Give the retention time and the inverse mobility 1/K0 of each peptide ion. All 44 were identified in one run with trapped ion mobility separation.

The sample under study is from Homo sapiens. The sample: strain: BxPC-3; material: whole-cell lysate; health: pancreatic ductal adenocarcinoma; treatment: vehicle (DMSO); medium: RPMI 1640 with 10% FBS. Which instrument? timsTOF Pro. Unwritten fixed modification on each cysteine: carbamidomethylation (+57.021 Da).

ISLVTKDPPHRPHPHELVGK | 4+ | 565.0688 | 17.6 min | 0.863
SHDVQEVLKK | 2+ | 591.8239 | 13.4 min | 0.890
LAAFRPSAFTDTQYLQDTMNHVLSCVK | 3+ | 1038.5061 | 50.1 min | 1.146
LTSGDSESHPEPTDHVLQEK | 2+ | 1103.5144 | 18.2 min | 1.133
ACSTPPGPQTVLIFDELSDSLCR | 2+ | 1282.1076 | 54.7 min | 1.263
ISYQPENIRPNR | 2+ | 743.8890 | 20.1 min | 0.968
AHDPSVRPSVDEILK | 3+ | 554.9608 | 25.5 min | 0.824
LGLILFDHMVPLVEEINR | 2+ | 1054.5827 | 56.2 min | 1.243
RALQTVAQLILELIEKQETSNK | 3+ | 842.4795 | 56.7 min | 1.033
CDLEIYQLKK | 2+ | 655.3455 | 26.6 min | 0.928
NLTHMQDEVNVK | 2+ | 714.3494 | 20.7 min | 0.978
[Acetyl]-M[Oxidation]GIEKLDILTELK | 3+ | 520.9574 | 28.6 min | 0.787
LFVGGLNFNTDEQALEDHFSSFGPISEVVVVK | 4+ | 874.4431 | 56.7 min | 1.044
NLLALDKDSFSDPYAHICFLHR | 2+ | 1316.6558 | 42.1 min | 1.326
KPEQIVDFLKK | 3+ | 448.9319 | 26.5 min | 0.725
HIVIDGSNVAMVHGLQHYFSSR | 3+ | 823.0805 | 36.4 min | 0.988
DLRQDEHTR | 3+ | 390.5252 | 10.5 min | 0.695
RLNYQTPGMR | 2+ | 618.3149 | 17.6 min | 0.886
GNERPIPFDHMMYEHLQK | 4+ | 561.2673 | 28.7 min | 0.796
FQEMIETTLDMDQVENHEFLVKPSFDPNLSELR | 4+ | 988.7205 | 49.5 min | 1.058
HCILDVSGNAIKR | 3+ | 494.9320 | 22.7 min | 0.789
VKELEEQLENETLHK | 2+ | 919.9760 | 25.1 min | 1.108
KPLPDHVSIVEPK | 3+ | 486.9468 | 22.1 min | 0.803
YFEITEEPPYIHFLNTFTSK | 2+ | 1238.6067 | 53.2 min | 1.277
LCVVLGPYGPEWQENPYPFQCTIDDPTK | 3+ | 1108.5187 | 52.2 min | 1.037
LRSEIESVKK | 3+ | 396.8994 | 8.9 min | 0.746
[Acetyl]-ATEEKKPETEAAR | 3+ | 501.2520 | 11.9 min | 0.779
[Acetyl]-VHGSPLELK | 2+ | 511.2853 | 29.3 min | 0.859
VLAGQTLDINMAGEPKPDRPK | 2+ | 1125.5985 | 28.1 min | 1.252
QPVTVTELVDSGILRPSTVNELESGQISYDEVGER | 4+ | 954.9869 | 49.8 min | 1.102
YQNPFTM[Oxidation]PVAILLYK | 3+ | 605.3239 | 35.5 min | 0.821
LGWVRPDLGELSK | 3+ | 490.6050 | 35.8 min | 0.746
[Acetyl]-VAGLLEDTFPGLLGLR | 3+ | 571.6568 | 37.3 min | 0.813
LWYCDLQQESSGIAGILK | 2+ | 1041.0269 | 49.5 min | 1.171
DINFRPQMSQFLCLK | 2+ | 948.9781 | 44.8 min | 1.125
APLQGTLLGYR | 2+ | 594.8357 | 33.6 min | 0.889
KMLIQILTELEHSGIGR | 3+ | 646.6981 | 47.6 min | 0.896
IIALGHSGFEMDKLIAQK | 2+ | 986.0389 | 36.8 min | 1.229
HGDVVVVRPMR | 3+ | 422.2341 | 16.4 min | 0.763
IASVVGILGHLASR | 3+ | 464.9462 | 41.8 min | 0.798
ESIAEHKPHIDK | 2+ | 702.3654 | 12.3 min | 0.950
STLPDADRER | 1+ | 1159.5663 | 13.3 min | 1.413
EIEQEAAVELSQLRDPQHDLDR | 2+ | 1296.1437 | 36.5 min | 1.341
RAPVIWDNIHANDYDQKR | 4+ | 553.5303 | 24.6 min | 0.798